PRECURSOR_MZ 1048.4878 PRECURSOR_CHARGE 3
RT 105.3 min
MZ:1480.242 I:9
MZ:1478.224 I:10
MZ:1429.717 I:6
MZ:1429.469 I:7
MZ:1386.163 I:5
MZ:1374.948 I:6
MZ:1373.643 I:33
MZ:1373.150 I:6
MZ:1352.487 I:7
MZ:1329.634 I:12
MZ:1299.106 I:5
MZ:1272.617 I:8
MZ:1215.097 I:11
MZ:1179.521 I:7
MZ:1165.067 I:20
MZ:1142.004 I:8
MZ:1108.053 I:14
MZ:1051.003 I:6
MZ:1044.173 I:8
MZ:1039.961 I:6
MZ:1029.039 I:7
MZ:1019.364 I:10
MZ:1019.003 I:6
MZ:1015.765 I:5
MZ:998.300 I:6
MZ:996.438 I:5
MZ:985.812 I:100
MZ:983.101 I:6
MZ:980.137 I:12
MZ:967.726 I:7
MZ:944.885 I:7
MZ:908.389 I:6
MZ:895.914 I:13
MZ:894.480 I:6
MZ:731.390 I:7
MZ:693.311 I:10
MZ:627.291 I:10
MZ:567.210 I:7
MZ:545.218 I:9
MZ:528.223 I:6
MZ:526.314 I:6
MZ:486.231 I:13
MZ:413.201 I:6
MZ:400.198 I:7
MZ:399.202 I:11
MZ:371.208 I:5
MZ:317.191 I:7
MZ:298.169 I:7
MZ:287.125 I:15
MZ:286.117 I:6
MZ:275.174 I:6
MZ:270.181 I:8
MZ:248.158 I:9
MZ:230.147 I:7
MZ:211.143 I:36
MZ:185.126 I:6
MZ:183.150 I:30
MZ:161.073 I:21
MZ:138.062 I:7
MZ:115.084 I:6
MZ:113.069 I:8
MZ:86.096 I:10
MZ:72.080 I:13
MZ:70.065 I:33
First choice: GMPLSDDVDLNNLADDTHGFVGADIEALTK - 0.60
Precursor neutral mass: 3142.442 Da
Fragment assignments:
Imm-P 70.065
Imm-V 72.080
Imm-L/I 86.096
a2 161.073
y2-H2O 230.147
y2 248.158
b3 286.117
a4 371.208
b4 399.202
internal-PLSD 413.201
b5 486.231
internal-PLSDD 528.223
internal-PLSDDV 627.291
y28³⁺ 985.812
y20²⁺ 1051.003
y22²⁺ 1165.067
y25²⁺ 1329.634
y26²⁺ 1373.150
y27²⁺ 1429.717
y28²⁺ 1478.224

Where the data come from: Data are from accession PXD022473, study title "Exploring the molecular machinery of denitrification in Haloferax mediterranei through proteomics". Origin (species): Haloferax mediterranei ATCC 33500. Sample details: strain: R-4 (ATCC 33500); material: membrane fraction (detergent micelles); genotype: wild type; treatment: anaerobic with 50 mM nitrate (denitrifying); time: 6 days anaerobic incubation; medium: 20% salt water with 0.5% yeast extract; extract: Triton X-100 solubilised membrane proteins; method: reversed-phase peptide LC, positive ESI QTOF, Auto MS/MS. The peptides result from digestion with trypsin. These are CID spectra.